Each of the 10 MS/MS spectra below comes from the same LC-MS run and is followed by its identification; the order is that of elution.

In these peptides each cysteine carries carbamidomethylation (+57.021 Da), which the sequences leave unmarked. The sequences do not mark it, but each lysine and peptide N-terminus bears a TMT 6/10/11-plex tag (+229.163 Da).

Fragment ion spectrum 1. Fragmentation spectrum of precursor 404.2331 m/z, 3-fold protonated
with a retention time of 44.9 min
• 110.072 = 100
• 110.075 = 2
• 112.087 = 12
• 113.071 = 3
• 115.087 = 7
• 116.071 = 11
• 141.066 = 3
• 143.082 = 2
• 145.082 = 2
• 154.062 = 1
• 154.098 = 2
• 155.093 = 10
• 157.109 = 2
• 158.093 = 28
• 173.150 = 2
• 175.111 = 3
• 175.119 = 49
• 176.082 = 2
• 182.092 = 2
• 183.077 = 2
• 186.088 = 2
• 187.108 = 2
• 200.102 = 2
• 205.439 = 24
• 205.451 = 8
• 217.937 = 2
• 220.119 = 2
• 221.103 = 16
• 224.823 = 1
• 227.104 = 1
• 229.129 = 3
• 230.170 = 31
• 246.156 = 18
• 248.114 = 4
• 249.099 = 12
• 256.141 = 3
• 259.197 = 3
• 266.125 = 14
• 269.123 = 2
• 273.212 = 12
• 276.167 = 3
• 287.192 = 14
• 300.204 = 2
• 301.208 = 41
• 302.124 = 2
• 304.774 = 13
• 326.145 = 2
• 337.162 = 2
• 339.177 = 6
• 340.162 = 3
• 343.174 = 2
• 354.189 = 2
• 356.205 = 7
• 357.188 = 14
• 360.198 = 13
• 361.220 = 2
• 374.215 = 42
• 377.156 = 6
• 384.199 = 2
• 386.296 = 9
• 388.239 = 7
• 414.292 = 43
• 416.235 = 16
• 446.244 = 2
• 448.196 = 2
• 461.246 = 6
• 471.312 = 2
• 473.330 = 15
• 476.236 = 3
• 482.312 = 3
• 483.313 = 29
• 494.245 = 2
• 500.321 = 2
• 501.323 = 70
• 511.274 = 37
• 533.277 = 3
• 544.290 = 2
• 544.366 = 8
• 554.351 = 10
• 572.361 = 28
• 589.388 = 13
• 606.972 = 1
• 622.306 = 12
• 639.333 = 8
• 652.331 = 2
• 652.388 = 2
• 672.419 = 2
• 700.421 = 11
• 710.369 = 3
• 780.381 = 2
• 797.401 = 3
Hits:
1. ALSAQHQAR	99%
Assigned peaks: 110.072 is immonium H, 501.323 is b3, 175.119 is y1, 414.292 is b2, 374.215 is y3, 301.208 is b1, 511.274 is y4, 230.170 is tag ion, 483.313 is b3-H2O, 158.093 is y1-NH3, 572.361 is b4, 246.156 is y2, 473.330 is a3, 357.188 is y3-NH3, 266.125 is internal-QH, 622.306 is y5-NH3, 112.087 is immonium R-NH3, 273.212 is a1, 700.421 is b5, 554.351 is b4-H2O, 386.296 is a2, 544.366 is a4, 639.333 is y5, 356.205 is y3-H2O, 229.129 is y2-NH3, 710.369 is y6, 256.141 is y4^2, 797.401 is y7, 200.102 is internal-AQ, 494.245 is y4-NH3, 157.109 is y1-H2O, 337.162 is internal-AQH, 780.381 is y7-NH3

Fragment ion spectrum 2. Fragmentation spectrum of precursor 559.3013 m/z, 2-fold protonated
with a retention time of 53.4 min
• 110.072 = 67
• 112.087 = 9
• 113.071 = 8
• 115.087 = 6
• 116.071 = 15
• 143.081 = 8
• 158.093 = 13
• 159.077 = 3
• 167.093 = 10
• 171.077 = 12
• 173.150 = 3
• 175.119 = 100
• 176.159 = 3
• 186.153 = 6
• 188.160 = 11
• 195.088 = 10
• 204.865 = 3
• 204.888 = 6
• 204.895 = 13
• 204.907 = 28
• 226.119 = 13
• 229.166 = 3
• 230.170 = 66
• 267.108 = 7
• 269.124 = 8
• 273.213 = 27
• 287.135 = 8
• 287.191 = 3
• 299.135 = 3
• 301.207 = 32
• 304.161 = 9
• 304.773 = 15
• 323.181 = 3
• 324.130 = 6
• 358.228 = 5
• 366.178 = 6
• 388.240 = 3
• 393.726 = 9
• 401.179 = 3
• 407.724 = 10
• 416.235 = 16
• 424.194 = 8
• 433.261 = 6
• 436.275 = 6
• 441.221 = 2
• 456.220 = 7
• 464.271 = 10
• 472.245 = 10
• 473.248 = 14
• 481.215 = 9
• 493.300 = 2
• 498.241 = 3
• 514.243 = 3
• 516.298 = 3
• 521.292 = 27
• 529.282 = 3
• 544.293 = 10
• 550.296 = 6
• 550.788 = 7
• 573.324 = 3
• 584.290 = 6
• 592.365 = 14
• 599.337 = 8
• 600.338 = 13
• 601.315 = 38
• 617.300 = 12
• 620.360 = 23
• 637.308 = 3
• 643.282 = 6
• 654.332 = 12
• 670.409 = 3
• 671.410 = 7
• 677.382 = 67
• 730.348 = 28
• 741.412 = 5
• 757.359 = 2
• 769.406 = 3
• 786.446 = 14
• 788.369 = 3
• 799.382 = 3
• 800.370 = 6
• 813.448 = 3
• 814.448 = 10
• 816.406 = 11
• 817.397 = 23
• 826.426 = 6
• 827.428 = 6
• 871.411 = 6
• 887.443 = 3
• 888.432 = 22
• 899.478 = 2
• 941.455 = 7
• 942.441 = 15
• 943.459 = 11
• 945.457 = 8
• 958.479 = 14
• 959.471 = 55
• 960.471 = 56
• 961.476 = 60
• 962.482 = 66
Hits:
1. AYGVGHER	95%
Assigned peaks: 175.119 is y1, 110.072 is immonium H, 677.382 is b5, 230.170 is tag ion, 301.207 is b1, 521.292 is b3, 273.213 is a1, 620.360 is b4, 817.397 is y7, 592.365 is a4, 786.446 is a6, 158.093 is y1-NH3, 654.332 is y6, 407.724 is b6^2, 814.448 is b6, 472.245 is b7^2, 464.271 is b2, 112.087 is immonium R-NH3, 481.215 is y4-NH3, 304.161 is y2, 424.194 is y3-NH3, 287.135 is y2-NH3, 550.788 is prec-NH3^2, 436.275 is a2, 550.296 is prec-H2O^2, 324.130 is internal-GHE, 800.370 is y7-NH3, 637.308 is y6-NH3, 498.241 is y4, 799.382 is y7-H2O, 441.221 is y3, 493.300 is a3

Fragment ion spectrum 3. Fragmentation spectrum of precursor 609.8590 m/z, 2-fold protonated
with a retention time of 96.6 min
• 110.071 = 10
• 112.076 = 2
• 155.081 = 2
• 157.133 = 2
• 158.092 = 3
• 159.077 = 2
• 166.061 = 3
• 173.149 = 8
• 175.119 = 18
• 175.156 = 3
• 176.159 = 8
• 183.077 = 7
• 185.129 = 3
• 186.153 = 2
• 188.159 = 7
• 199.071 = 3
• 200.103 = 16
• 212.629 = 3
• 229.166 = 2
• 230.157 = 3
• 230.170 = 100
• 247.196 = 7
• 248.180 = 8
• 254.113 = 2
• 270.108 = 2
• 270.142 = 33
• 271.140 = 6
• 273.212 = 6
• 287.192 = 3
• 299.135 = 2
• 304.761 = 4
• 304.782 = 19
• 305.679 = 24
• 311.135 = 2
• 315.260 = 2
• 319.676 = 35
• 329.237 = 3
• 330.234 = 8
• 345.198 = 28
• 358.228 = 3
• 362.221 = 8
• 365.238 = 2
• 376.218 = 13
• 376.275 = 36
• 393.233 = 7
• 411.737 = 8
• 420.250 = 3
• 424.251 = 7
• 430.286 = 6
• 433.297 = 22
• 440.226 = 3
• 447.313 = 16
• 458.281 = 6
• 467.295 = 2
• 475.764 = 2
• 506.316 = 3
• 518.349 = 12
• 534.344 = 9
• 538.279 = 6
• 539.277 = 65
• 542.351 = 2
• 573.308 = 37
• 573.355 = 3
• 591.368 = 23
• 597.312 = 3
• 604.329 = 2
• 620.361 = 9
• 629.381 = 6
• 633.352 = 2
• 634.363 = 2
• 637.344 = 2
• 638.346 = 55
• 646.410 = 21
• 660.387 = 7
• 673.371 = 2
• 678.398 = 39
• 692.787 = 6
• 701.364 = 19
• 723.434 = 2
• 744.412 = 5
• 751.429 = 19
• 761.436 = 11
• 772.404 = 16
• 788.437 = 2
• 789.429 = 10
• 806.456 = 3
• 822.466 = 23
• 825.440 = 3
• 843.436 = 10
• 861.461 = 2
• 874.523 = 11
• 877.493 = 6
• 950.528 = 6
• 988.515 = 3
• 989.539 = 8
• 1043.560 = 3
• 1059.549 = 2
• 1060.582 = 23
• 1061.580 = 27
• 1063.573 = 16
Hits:
1. DIDQAAK	99%
Assigned peaks: 230.170 is tag ion, 573.308 is b3, 376.275 is y1, 345.198 is b1, 646.410 is y4, 701.364 is b4, 772.404 is b5, 447.313 is y2, 518.349 is y3, 761.436 is y5, 874.523 is y6, 843.436 is b6, 458.281 is b2, 629.381 is y4-NH3, 271.140 is internal-QAA, 430.286 is a2, 744.412 is y5-NH3, 673.371 is a4

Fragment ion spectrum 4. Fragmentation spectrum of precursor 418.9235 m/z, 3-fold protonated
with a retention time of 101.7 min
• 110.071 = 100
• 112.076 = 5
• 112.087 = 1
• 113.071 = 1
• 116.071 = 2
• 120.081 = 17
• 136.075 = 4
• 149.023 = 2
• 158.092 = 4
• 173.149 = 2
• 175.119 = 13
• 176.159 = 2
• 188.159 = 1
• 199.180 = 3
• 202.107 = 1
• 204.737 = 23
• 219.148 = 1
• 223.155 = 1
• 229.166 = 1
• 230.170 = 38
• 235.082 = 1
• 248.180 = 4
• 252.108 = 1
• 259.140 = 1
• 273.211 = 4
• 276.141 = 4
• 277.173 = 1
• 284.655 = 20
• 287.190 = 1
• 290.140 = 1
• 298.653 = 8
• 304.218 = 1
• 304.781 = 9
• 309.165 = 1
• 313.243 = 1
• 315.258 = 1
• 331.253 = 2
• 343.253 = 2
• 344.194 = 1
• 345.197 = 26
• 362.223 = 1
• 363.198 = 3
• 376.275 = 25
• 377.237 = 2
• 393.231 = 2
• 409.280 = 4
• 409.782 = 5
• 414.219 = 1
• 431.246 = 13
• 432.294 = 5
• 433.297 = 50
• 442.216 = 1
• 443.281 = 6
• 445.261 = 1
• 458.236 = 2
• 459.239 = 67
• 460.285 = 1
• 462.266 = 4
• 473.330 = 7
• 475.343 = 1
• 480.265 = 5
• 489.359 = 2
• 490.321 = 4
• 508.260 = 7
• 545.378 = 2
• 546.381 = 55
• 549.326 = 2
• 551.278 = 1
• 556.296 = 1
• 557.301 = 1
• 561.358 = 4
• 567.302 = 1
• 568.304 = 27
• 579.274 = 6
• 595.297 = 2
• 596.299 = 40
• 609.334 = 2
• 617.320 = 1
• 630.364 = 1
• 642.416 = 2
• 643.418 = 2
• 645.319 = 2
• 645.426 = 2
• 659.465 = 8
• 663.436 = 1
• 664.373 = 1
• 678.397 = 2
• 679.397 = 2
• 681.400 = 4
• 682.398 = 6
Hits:
1. DNHLLGK	95%
Assigned peaks: 110.071 is immonium H, 459.239 is b2, 546.381 is y3, 433.297 is y2, 596.299 is b3, 230.170 is tag ion, 568.304 is a3, 345.197 is b1, 376.275 is y1, 431.246 is a2, 298.653 is b3^2, 659.465 is y4, 579.274 is b3-NH3, 252.108 is internal-NH, 442.216 is b2-NH3, 290.140 is b3-NH3^2

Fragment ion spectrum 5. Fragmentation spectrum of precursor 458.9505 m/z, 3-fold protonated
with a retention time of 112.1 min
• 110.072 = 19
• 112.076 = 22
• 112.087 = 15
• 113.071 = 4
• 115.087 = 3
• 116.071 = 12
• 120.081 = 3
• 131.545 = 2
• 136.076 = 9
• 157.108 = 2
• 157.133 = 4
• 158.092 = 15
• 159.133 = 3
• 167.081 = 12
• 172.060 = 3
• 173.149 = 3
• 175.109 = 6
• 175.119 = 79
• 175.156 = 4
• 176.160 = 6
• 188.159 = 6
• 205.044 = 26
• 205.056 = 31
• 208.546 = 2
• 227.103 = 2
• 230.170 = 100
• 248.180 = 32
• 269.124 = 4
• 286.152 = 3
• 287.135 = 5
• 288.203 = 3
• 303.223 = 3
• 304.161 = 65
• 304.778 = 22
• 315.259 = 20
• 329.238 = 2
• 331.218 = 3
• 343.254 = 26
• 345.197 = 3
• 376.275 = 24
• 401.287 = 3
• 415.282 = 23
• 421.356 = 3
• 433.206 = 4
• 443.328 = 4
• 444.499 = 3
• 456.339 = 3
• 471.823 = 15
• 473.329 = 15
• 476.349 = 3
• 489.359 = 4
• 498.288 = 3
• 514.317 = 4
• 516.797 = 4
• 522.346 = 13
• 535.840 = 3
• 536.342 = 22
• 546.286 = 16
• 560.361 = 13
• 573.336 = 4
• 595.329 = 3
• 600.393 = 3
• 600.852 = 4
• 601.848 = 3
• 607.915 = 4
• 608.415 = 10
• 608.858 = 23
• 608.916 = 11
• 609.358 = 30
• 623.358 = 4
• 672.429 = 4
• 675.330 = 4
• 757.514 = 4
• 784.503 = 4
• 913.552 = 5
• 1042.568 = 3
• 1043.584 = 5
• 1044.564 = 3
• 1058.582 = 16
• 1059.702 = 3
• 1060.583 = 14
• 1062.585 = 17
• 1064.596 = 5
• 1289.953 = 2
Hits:
1. LKELEER	99%
Assigned peaks: 230.170 is tag ion, 175.119 is y1, 304.161 is y2, 343.254 is b1, 415.282 is b3^2, 536.342 is b5^2, 315.259 is a1, 546.286 is y4, 158.092 is y1-NH3, 112.087 is immonium R-NH3, 471.823 is b4^2, 287.135 is y2-NH3, 675.330 is y5, 433.206 is y3, 516.797 is y6^2, 286.152 is y2-H2O, 600.393 is internal-KEL, 157.108 is y1-H2O

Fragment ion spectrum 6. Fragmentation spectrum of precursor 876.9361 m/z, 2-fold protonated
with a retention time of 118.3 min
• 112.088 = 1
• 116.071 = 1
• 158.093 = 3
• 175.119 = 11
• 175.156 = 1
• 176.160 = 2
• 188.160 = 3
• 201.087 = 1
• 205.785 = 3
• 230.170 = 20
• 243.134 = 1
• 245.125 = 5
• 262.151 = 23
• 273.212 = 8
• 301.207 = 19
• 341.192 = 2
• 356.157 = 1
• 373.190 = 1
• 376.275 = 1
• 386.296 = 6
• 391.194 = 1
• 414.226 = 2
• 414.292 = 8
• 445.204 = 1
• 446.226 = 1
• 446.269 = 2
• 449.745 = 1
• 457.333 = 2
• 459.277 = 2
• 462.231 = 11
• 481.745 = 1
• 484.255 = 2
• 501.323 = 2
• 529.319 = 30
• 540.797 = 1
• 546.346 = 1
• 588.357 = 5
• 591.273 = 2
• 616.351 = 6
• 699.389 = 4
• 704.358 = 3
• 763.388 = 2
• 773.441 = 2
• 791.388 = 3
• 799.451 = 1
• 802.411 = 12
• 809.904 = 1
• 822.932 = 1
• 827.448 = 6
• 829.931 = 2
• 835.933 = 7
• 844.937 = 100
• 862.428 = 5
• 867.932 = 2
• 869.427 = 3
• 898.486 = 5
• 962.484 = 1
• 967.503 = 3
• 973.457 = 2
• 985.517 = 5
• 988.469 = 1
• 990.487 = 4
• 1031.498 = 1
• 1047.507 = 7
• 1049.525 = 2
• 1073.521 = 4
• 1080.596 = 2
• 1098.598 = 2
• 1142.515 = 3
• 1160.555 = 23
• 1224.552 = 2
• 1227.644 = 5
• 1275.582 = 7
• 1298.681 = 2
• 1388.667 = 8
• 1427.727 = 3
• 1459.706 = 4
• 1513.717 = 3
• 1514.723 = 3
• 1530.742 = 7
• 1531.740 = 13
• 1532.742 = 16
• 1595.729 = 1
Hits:
1. ALDSM(ox)QASLEAESR	99%
Assigned peaks: 844.937 is prec-CH4SO^2, 529.319 is b3, 1160.555 is y11-CH4SO, 262.151 is y2, 230.170 is tag ion, 301.207 is b1, 462.231 is y4, 175.119 is y1, 273.212 is a1, 414.292 is b2, 1388.667 is y13-CH4SO, 1275.582 is y12-CH4SO, 616.351 is b4, 386.296 is a2, 827.448 is b6-CH4SO, 985.517 is b8-CH4SO, 245.125 is y2-NH3, 898.486 is b7-CH4SO, 1227.644 is b10-CH4SO, 588.357 is a4, 862.428 is y8, 990.487 is y9, 699.389 is b5-CH4SO, 1073.521 is y10-CH4SO, 791.388 is y7, 1427.727 is b12-CH4SO, 158.093 is y1-NH3, 704.358 is y6, 1298.681 is b11-CH4SO, 973.457 is y9-NH3, 1098.598 is b9-CH4SO, 591.273 is y5, 763.388 is b5, 867.932 is prec-H2O^2, 501.323 is a3, 1224.552 is y11, 112.088 is immonium R-NH3, 962.484 is b7, 1031.498 is b8-H2O, 391.194 is y3, 445.204 is y4-NH3

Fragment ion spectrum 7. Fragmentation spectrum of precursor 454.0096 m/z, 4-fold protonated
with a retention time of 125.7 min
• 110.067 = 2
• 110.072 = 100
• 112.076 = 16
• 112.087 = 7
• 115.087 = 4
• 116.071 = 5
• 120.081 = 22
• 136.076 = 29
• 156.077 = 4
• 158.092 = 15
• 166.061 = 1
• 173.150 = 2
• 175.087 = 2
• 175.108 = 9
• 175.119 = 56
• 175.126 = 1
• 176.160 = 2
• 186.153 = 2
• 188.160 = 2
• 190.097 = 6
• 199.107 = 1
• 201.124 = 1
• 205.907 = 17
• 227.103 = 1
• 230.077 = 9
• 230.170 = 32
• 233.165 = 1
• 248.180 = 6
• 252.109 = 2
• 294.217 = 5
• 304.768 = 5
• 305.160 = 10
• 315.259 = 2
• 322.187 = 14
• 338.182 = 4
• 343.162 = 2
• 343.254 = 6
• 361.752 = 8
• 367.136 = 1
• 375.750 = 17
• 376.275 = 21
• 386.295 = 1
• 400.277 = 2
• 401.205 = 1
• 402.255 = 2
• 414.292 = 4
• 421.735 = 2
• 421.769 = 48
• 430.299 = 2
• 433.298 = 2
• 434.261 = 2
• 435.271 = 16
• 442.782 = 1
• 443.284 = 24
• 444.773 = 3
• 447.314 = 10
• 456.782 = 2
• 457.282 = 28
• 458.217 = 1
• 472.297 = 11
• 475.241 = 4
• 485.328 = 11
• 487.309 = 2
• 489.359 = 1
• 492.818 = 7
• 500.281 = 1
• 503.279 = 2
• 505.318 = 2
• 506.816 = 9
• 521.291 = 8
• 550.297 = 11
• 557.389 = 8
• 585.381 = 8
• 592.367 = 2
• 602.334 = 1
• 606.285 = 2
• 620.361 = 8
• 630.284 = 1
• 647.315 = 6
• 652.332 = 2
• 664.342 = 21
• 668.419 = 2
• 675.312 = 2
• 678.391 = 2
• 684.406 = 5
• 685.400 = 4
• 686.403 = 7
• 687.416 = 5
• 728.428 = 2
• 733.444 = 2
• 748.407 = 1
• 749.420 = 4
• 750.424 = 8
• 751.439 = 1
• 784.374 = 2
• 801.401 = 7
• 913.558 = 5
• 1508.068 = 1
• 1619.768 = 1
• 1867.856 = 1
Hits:
1. KYYVHNDIFR	99%
Assigned peaks: 110.072 is immonium H, 175.119 is y1, 230.170 is tag ion, 136.076 is immonium Y, 457.282 is b3^2, 120.081 is immonium F, 664.342 is y5, 375.750 is b2^2, 435.271 is y3, 158.092 is y1-NH3, 322.187 is y2, 550.297 is y4, 305.160 is y2-NH3, 506.816 is b4^2, 230.077 is internal-ND, 801.401 is y6, 112.087 is immonium R-NH3, 647.315 is y5-NH3, 913.558 is b3, 294.217 is b1^2, 343.162 is internal-NDI, 252.109 is internal-HN, 784.374 is y6-NH3, 401.205 is y6^2, 367.136 is internal-HND

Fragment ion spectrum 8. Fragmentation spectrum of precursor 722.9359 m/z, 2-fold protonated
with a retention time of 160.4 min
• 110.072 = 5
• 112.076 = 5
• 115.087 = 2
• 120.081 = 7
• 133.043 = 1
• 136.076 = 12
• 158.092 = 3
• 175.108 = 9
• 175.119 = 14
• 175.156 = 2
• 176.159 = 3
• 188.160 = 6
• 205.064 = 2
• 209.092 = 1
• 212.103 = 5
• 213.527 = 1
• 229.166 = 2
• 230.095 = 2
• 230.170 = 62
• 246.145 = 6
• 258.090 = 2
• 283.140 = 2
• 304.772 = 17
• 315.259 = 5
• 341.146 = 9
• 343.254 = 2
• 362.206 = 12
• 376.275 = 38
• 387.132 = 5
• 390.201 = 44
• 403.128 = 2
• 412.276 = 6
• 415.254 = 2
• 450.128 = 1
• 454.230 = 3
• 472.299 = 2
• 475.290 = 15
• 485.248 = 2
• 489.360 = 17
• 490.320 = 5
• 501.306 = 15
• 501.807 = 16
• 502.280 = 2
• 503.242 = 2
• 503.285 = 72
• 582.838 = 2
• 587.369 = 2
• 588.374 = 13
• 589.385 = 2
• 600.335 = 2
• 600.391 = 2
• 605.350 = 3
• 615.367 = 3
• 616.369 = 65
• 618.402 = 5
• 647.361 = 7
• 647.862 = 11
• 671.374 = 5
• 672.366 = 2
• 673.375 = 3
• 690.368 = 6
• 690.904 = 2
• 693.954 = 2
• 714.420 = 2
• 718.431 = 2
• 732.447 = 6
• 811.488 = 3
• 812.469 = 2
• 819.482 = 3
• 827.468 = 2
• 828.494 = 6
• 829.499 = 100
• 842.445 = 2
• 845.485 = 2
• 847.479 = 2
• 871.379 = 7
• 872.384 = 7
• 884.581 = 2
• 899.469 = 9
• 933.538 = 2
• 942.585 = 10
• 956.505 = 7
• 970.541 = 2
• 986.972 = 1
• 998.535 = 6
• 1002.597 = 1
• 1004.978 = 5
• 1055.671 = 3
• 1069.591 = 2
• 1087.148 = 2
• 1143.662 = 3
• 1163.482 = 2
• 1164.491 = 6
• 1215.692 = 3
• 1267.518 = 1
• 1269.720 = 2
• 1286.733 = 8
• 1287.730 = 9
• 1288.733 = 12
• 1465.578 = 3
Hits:
1. CLIPNEIK	99%
Assigned peaks: 829.499 is y5, 503.285 is b2, 616.369 is b3, 230.170 is tag ion, 390.201 is b1, 376.275 is y1, 489.360 is y2, 475.290 is a2, 588.374 is a3, 362.206 is a1, 942.585 is y6, 341.146 is internal-PNE, 956.505 is b6, 732.447 is y4, 618.402 is y3, 212.103 is internal-PN, 1055.671 is y7, 454.230 is internal-IPNE, 811.488 is y5-H2O, 812.469 is y5-NH3, 600.391 is y3-H2O, 827.468 is b5, 714.420 is prec-NH3^2, 415.254 is y5^2, 1069.591 is b7, 133.043 is immonium C(cam)

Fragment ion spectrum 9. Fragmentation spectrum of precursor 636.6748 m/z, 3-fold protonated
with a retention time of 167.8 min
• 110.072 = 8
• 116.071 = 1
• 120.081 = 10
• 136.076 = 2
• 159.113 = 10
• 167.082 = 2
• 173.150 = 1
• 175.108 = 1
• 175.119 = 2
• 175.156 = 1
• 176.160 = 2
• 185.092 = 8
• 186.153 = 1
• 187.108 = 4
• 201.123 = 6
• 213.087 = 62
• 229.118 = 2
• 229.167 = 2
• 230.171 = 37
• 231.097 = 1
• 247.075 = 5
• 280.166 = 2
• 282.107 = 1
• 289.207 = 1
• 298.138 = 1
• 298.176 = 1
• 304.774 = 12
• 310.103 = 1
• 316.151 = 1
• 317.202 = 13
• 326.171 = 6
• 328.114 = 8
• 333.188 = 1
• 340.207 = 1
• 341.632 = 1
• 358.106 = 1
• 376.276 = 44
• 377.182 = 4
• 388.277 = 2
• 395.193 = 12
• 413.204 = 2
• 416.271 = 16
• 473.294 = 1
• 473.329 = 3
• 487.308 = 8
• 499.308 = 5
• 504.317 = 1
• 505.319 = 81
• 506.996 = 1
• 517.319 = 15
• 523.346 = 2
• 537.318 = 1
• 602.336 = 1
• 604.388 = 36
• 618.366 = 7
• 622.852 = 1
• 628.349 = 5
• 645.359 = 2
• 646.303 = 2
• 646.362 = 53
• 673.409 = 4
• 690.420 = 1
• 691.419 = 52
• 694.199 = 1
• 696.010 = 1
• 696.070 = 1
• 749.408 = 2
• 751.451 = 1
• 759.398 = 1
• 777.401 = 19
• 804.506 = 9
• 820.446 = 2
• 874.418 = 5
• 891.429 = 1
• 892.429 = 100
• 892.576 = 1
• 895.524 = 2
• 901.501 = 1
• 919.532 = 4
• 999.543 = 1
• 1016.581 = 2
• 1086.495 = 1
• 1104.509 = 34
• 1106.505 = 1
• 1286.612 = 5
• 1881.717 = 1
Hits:
1. SVTEMDPDLSVEK	99%
Assigned peaks: 892.429 is b6, 505.319 is y2, 213.087 is internal-DP, 646.362 is b4, 691.419 is y4, 376.276 is y1, 230.171 is tag ion, 604.388 is y3, 1104.509 is b8, 777.401 is b5, 416.271 is b2, 517.319 is b3, 317.202 is b1, 159.113 is internal-SV-CO, 804.506 is y5, 328.114 is internal-DPD, 185.092 is internal-DP-CO, 487.308 is y2-H2O, 618.366 is a4, 201.123 is internal-VT, 326.171 is internal-PDL, 628.349 is b4-H2O, 874.418 is b6-H2O, 1286.612 is b10-H2O, 499.308 is b3-H2O, 247.075 is internal-MD, 919.532 is y6, 187.108 is internal-SV, 673.409 is y4-H2O, 388.277 is a2, 749.408 is a5, 413.204 is internal-PDLS, 1016.581 is y7, 229.118 is internal-DL, 298.138 is internal-DLS-H2O, 759.398 is b5-H2O, 1086.495 is b8-H2O, 289.207 is a1, 231.097 is internal-TE, 316.151 is internal-DLS

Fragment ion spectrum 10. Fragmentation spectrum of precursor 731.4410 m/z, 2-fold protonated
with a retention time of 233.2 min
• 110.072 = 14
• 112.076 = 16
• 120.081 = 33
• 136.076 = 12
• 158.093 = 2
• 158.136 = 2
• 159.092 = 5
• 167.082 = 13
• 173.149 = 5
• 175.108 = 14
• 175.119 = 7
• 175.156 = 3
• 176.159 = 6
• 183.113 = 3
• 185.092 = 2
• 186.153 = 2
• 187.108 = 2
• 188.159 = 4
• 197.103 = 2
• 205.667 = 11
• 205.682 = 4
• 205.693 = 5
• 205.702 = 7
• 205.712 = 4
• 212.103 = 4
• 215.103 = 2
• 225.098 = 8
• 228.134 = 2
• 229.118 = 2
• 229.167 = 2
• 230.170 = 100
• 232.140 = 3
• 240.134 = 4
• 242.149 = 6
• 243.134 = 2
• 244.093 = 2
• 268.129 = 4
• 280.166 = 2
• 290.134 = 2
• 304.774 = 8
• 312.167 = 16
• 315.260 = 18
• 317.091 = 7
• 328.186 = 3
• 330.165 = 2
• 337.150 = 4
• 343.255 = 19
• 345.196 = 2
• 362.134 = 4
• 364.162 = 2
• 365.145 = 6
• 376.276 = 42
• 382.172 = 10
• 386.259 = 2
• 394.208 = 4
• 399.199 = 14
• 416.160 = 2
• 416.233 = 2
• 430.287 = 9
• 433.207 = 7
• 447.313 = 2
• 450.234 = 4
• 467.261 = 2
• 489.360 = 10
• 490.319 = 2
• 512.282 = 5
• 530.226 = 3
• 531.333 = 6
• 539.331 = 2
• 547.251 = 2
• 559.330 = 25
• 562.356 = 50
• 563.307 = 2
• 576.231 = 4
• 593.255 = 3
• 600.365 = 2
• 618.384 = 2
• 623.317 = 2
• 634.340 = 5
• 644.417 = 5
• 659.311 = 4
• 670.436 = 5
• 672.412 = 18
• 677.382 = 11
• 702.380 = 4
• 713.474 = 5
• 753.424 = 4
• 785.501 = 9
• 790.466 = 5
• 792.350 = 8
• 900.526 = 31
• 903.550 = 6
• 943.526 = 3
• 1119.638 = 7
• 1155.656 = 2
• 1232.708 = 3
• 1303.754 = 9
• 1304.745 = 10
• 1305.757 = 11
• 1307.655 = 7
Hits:
1. LSELLDWK	99%
Assigned peaks: 230.170 is tag ion, 562.356 is y2, 376.276 is y1, 900.526 is b6, 559.330 is b3, 343.255 is b1, 315.260 is a1, 672.412 is b4, 677.382 is y3, 430.287 is b2, 785.501 is b5, 903.550 is y5, 531.333 is a3, 790.466 is y4, 644.417 is a4, 159.092 is immonium W, 330.165 is internal-SEL

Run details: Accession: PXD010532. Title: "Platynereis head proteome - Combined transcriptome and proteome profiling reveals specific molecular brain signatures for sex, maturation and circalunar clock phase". The sample originates from Platynereis dumerilii. Pools of 6 heads; protein recovered from RNA-column flow-through, acetone precipitation, FASP trypsin digestion, TMT sixplex labelling, multiplexed; nano-RSLC C18 4 h gradient on Q Exactive Orbitrap, data-dependent acquisition. Sample details: material: head; time: immature; mixed in run: new moon and free-running full moon, immature heads. Protease for the digest: trypsin. Instrument: Q Exactive; fragmentation: HCD.